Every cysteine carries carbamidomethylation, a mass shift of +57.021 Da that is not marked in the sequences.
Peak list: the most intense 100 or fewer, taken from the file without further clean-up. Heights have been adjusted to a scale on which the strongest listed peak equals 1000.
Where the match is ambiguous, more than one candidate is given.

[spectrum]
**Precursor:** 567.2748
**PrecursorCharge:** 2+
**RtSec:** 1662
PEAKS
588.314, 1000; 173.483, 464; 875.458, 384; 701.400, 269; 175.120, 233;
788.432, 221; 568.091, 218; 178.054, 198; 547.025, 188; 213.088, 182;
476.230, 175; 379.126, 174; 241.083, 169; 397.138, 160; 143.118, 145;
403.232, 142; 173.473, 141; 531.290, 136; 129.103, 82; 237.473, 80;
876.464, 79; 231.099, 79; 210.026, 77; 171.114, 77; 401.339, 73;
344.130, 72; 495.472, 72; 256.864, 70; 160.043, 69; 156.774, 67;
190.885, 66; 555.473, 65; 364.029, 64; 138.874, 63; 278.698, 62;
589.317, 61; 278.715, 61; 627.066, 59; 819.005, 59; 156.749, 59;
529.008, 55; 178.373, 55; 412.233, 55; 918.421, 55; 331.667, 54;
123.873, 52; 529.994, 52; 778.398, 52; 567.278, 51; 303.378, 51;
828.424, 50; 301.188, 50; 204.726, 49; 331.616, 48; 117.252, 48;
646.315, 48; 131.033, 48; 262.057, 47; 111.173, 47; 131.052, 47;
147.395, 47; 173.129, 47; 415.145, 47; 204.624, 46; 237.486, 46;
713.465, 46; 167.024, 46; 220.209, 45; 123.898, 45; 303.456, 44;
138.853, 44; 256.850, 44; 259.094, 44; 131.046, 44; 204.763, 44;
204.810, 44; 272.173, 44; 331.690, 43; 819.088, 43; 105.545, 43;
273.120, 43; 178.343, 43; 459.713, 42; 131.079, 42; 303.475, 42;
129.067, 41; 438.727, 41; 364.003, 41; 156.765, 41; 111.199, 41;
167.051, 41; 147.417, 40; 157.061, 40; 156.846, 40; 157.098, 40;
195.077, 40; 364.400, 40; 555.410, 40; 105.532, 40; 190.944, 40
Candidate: EESSLGQLDR, probability 99%
Elemental formula: C45H76N14O20 | Calculated monoisotopic mass: 1132.5360 Da | Precursor error: -0.9 ppm | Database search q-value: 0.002 | Organism: Nitratidesulfovibrio vulgaris | Observed mass: 1132.535 Da
Labelled peaks:
* 175.120 = y1
* 231.099 = a2
* 241.083 = b2-18
* 259.094 = b2
* 273.120 = y2-17
* 403.232 = y3
* 415.145 = b4-18
* 531.290 = y4
* 567.278 = parent^2
* 588.314 = y5
* 589.317 = y5 isotope
* 701.400 = y6
* 788.432 = y7
* 875.458 = y8
* 876.464 = y8 isotope

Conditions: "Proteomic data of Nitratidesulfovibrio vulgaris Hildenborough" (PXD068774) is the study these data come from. Sample organism: Nitratidesulfovibrio vulgaris str. Hildenborough. The sample: strain: Hildenborough DSM 644; material: whole cell pellet; treatment: no sulfamethoxazole; dose: 0 µM; medium: hydrogen, acetate, sulfate; time: day 31, late stationary phase; extract: tryptic digest of crude extract. The peptides result from digestion with trypsin. Instrument: Orbitrap Fusion, HCD.